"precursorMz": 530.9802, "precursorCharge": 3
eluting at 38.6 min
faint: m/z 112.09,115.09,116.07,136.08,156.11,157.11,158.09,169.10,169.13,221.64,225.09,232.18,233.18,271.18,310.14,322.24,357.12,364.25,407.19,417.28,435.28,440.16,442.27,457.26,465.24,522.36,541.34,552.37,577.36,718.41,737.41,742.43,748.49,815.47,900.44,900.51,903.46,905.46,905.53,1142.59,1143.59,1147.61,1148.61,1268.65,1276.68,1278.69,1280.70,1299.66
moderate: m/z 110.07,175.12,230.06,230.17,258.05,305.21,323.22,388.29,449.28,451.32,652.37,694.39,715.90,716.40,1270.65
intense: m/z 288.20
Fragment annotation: 175.12 -> y1, 288.20 -> y2, 694.39 -> y6, 465.24 -> b1, 449.28 -> b2(2+), 652.37 -> b6(2+), 157.11 -> y1-H2O, 158.09 -> y1-NH3, 271.18 -> y2-NH3, 310.14 -> internal PPD, 407.19 -> internal PPPD, 112.09 -> imm(R-NH3), 305.21 -> intact tag
Peptide matches:
1) (tmtpro)-C(cam)K(tmtpro)PPPDIR - 0.90
PTMs: a TMTpro tag on the N-terminus, carbamidomethylation on C1 and a TMTpro tag on K2
Calculated monoisotopic mass: 1589.9209 Da
Error: -1.3 ppm
Intensity explained: 40%
Cleavages seen: 4 of 7
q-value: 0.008
From protein: C4b-binding protein alpha chain (C4BPA, P04003)
Location: 175-182
Species: Homo sapiens
Order taken from the database: P3-D6

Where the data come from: The sample comes from Homo sapiens. Digestion of the proteins employed trypsin. Measured on Orbitrap Exploris 480 (HCD).